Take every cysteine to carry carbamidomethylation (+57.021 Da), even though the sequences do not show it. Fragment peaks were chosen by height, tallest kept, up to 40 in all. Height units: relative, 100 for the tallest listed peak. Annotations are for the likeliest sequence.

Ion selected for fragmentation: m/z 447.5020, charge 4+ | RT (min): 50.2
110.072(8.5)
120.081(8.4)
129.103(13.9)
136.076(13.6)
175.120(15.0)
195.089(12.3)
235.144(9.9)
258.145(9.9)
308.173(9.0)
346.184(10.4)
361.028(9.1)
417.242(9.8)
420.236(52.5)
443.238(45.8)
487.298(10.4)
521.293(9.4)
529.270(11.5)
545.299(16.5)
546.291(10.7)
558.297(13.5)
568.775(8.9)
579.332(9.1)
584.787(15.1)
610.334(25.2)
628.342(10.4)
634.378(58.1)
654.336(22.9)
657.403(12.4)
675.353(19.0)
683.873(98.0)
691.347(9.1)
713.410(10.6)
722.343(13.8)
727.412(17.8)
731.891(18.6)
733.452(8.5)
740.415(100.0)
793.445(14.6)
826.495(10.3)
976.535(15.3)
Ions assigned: [(110.072, "H immonium"), (120.081, "F immonium"), (175.120, "y1"), (195.089, "int(GH)"), (308.173, "b3"), (346.184, "y3"), (443.238, "y4"), (610.334, "y11^2+"), (654.336, "y6"), (675.353, "y12-NH3^2+"), (683.873, "y12^2+"), (740.415, "y13^2+"), (793.445, "b7-H2O"), (976.535, "y9")]
Likeliest peptide: IGHIFSRPPKPNPGNR [0.99]
PTMs: none; Elemental formula: C80H127N27O20; Share of listed intensity explained: 51%; Organism: Toxoplasma gondii; Neutral mass: 1785.979 Da

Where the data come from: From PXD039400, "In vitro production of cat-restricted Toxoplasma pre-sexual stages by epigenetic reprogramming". Species listed for the study: Homo sapiens and Toxoplasma gondii RH. Sample conditions: strain: RH AP2XII-1 mAID / AP2XI-2 mAID; material: infected human foreskin fibroblast cells; genotype: AP2XII-1 and AP2XI-2 conditional double knockdown (auxin-inducible degron); treatment: indole-3-acetic acid (AP2 depletion); time: 48 h; medium: DMEM with 10% fetal bovine serum. The digestion used trypsin. Spectrometer: Q Exactive HF.